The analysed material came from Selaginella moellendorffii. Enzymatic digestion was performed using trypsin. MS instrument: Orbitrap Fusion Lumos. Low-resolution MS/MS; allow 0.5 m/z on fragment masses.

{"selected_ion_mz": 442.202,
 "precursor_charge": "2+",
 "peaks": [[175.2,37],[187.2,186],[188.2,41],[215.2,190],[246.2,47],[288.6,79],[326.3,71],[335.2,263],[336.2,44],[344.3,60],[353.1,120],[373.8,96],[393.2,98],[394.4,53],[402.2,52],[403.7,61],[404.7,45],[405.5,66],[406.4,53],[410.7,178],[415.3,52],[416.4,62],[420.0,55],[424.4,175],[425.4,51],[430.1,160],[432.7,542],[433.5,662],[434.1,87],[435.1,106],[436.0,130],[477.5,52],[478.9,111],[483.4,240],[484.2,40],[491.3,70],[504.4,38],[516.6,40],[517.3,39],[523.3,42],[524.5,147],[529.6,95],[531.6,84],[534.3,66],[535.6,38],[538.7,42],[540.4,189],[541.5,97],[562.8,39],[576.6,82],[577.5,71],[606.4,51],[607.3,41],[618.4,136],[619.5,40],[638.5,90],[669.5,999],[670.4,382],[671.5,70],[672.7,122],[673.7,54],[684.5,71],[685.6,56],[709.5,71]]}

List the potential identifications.
DVEM(ox)FAR (95%)

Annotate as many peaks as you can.
- y1, 175.2
- y2, 246.2
- y3, 393.2
- y4, 540.4
- y5, 669.5
- y5++, 335.2
- b2, 215.2
- b3, 344.3
- b4, 491.3
- b5, 638.5
- b6, 709.5
- b3-H2O, 326.3
- a2, 187.2
- precursor-H2O++, 433.5
- y5 M+1, 670.4